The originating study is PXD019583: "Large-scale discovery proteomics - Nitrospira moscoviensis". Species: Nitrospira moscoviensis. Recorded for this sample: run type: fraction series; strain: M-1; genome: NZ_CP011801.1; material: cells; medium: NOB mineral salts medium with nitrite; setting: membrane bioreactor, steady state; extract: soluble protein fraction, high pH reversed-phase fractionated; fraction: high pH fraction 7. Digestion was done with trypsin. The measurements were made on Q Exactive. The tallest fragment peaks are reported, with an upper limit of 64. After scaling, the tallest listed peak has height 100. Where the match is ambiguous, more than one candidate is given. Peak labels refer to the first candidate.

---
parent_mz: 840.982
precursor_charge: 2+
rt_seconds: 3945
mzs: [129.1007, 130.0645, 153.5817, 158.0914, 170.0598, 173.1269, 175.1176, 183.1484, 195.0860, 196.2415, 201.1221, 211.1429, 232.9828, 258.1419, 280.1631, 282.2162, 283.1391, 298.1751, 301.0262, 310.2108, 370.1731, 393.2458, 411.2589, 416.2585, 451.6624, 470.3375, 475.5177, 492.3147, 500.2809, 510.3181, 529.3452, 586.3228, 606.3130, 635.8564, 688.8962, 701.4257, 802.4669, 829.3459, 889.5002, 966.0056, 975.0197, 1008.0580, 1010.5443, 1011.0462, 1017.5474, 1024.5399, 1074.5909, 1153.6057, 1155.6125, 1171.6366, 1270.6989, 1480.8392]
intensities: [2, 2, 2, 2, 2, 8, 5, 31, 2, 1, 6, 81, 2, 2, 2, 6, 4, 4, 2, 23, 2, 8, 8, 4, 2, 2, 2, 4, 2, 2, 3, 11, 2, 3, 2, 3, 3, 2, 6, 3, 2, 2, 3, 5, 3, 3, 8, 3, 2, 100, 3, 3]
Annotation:
ion	m/z
y1-NH3	158.0914
a2	173.1269
y1	175.1176
internal-PL-CO	183.1484
b2	201.1221
internal-PL	211.1429
b3-H2O	280.1631
internal-PGQ	283.1391
b3	298.1751
internal-VPL	310.2108
b4-H2O	393.2458
b4	411.2589
y3	416.2585
b5-H2O	492.3147
y9-H2O(2+)	500.2809
b5	510.3181
y4	529.3452
y11(2+)	586.3228
y12(2+)	635.8564
y6	701.4257
y7	802.4669
y8	889.5002
y10	1074.5909
y11	1171.6366
y12	1270.6989
y14	1480.8392
Call: TVPLVPGQSTTALLQR
P(correct): 99%
Modified residues: none
Elemental formula: C74H129N21O23
Matched intensity: 85%
Source protein: D-glycero-beta-D-manno-heptose 1-phosphate adenylyltransferase (rfaEb, A0A0K2GK64)